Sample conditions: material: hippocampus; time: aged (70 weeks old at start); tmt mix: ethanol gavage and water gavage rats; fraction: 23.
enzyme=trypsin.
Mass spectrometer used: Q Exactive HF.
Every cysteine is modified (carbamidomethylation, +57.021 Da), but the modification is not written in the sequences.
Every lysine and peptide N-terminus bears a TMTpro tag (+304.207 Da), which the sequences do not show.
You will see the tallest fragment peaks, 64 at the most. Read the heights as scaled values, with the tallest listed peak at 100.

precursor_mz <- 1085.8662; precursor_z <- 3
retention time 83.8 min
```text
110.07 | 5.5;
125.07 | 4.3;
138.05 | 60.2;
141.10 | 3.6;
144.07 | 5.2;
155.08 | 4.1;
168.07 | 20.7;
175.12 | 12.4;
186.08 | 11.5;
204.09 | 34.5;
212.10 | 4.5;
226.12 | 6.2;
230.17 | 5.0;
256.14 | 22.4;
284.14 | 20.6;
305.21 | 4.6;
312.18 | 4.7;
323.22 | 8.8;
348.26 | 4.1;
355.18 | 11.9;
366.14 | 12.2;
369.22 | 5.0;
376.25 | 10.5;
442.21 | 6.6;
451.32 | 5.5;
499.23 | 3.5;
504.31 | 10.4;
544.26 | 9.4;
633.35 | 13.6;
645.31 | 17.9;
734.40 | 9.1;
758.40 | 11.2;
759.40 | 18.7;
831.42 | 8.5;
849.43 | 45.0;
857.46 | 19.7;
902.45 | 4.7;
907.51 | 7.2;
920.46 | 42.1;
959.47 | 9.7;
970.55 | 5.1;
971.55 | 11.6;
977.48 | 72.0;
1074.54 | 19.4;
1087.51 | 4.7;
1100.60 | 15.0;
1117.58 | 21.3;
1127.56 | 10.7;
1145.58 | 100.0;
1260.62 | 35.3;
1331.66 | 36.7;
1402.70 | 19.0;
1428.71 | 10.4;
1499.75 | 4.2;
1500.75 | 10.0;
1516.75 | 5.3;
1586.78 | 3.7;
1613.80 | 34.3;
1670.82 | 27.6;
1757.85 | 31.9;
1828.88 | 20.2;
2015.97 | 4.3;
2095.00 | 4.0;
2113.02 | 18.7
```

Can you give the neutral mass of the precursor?
3254.577 Da, found by subtracting 1.00728 from the m/z and multiplying the difference by 3.

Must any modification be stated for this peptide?
Nope.

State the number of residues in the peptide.
28 residues long.

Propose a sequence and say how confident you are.
AQETDAGPAPWASGPNAACELVLTTMHR (confident, 99%)

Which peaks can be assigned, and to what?
175.12  y1 +R
312.18  y2 +H
544.26  y4 +TM
645.31  y5 +T
758.40  y6 +L
857.46  y7 +V
970.55  y8 +L
376.25  b1 +A
504.31  b2 +Q
633.35  b3 +E
734.40  b4 +T
849.43  b5 +D
920.46  b6 +A
977.48  b7 +G
1074.54  b8 +P
1145.58  b9 +A
1428.71  b11 +PW
1499.75  b12 +A
1586.78  b13 +S
831.42  b5-H2O
902.45  b6-H2O
959.47  b7-H2O
1127.56  b9-H2O
348.26  a1
1117.58  a9
155.08  GP internal
212.10  PN internal
226.12  AGP internal
256.14  PW-CO internal
284.14  PW internal
355.18  APW internal
499.23  PWASG internal
110.07  imm H
305.21  whole tag